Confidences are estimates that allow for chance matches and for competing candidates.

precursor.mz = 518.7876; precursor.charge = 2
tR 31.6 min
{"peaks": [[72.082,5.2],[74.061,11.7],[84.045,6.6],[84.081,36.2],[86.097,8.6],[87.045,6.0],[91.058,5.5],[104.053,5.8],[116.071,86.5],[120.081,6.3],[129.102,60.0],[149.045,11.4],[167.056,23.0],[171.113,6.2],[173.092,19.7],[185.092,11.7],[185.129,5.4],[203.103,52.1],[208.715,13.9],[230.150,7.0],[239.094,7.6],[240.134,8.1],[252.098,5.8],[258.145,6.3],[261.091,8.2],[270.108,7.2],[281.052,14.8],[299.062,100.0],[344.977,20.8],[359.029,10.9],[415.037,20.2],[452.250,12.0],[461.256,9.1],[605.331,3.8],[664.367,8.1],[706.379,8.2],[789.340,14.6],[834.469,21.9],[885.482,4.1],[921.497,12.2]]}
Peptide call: KETVFTKSP (99%)
Modified residues: none
Elemental formula: C47H77N11O15
Error: +0.6 ppm
Intensity explained: 44%
Backbone bonds with an ion: 5 of 8
Protein's organism: Homo sapiens
Observed mass: 1035.561 Da
Ion assignments: 116.07 y1, 203.10 y2, 84.08 imm. K-NH3, 834.47 b7, 921.50 b8, 452.25 b8-H2O²⁺, 74.06 imm. T, 185.09 y2-H2O, 461.26 b8²⁺, 706.38 b6, 240.13 b2-H2O, 230.15 a2, 84.05 imm. E-H2O, 120.08 imm. F, 258.15 b2, 72.08 imm. V, 605.33 b5

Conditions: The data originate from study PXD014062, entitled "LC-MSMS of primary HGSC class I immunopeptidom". Taxon: Homo sapiens. Sample details: material: ovarian tumor tissue; clinical group: high-grade serous ovarian carcinoma; extract: MHC class I immunoprecipitated peptides (W6/32). Digestion protocol: none (no protease). What were the spectra measured on? Q Exactive HF.